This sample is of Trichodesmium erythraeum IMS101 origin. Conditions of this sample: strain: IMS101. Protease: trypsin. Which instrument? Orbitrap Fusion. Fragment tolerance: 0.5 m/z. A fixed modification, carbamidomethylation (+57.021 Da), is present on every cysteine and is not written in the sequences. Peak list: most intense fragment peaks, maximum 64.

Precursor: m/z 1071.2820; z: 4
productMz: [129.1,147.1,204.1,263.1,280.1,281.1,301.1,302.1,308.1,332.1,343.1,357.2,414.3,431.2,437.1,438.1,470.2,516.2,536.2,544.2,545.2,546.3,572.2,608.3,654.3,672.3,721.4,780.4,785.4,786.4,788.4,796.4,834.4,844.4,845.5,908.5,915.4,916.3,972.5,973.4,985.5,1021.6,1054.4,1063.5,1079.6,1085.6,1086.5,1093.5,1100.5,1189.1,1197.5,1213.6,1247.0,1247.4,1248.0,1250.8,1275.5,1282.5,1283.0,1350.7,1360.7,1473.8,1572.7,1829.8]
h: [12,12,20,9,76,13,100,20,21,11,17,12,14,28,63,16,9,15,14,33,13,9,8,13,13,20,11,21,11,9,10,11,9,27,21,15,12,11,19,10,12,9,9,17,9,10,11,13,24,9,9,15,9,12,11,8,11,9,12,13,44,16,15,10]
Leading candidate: CFEVTDETLHTVFNHLYTQGVAFDQMILKPSM[+15.9949]VIPGK, 98%
PTMs: oxidation on M32
Formula: C193H297N47O57S3
Calculated monoisotopic mass: 4281.0949 Da
Bonds covered: 14 of 36
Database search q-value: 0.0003
Source protein: Probable fructose-bisphosphate aldolase class 1 (Tery_1687, Q114W6)
Position in protein: 193-229
Species: Trichodesmium erythraeum
Order taken from the database: C1-F2, T5-L9, H10-L16, Y17-G20, A22-F23, D24-I27, L28-K29, P30-V33
Peak assignments: 301.1 y_3, 280.1 a_2, 437.1 b_3, 1360.7 b_35+++, 844.4 y_8, 308.1 b_2, 780.4 y_21+++, 204.1 y_2, 972.5 y_9 or b_16++, 1063.5 y_28+++, 438.1 b_3 isotope, 1572.7 y_14, 414.3 y_4, 536.2 b_4, 1283.0 y_34+++, 147.1 y_1, 129.1 y_1-H2O, 1085.6 y_10, 1247.0 b_21++, 1079.6 y_20-H2O++, 1197.5 b_20++